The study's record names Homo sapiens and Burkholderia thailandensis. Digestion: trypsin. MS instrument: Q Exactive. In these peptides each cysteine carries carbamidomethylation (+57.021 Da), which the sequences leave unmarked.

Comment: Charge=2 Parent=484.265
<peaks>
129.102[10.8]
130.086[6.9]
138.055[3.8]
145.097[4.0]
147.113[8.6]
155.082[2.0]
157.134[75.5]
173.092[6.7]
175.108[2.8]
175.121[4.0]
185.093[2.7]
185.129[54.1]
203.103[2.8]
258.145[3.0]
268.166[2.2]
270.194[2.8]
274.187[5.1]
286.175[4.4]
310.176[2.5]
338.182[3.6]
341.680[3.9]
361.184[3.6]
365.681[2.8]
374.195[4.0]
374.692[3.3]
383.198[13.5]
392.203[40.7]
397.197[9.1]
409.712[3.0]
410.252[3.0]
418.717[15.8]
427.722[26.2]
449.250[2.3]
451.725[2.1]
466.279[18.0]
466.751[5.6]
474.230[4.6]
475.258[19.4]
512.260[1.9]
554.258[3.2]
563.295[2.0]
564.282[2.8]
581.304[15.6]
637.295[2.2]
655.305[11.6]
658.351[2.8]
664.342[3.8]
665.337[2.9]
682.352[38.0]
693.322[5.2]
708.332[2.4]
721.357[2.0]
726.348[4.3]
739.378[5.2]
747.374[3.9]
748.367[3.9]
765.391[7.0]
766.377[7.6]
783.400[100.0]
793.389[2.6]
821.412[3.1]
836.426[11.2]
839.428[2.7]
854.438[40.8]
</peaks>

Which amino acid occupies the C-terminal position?
That is lysine (K).

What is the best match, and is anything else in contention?
1) LATTDRYK - 0.99

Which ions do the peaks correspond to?
y1-H2O	129.10
y1-NH3	130.09
internal AT-CO	145.10
y1	147.11
internal AT-H2O	155.08
a2	157.13
internal AT	173.09
internal TT-CO	175.11
internal TT-H2O	185.09
b2	185.13
internal TT	203.10
b3-H2O	268.17
b3	286.18
y2	310.18
y5++	341.68
y6-H2O++	383.20
y6++	392.20
y7-H2O++	418.72
y7++	427.72
y3-NH3	449.25
y3	466.28
internal TTDR	474.23
precursor-H2O++	475.26
y4-H2O	563.30
y4-NH3	564.28
y4	581.30
b6	658.35
y5-H2O	664.34
y5	682.35
y6-H2O	765.39
y6-NH3	766.38
y6	783.40
b7	821.41
y7-H2O	836.43
y7	854.44

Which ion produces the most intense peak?
The signal at m/z 783.400 is annotated y6: the last 6 residues (TTDRYK), charge 1+.